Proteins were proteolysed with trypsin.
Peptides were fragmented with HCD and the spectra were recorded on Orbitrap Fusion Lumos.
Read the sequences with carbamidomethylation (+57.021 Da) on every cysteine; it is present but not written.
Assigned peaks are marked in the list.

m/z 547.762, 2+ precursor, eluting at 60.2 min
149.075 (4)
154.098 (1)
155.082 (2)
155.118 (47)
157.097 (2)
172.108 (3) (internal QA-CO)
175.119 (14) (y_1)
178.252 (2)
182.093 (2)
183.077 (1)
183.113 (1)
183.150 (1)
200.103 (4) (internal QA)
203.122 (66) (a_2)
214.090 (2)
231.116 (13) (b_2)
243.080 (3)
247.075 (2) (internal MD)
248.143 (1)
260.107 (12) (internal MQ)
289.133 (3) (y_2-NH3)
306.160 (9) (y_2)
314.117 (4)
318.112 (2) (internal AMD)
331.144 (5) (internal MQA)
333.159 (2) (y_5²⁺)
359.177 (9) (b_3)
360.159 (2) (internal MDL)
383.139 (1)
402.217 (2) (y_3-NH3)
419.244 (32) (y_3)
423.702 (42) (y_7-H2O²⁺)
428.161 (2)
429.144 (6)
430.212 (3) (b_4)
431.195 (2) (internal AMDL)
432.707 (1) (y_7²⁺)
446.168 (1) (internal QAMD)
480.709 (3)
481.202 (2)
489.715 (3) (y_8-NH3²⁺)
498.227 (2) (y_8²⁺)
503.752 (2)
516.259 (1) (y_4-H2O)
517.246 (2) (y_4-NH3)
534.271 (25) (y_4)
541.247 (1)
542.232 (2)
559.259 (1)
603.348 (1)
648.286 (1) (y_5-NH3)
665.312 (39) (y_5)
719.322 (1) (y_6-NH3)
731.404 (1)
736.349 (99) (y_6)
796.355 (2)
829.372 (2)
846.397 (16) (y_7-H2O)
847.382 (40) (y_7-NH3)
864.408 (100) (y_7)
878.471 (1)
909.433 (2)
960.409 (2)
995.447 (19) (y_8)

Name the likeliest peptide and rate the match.
VMQAMDLMR [0.99]

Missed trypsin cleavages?
Count: 0.

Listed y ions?
y1, y2, y3, y4, y5, y6, y7 and y8.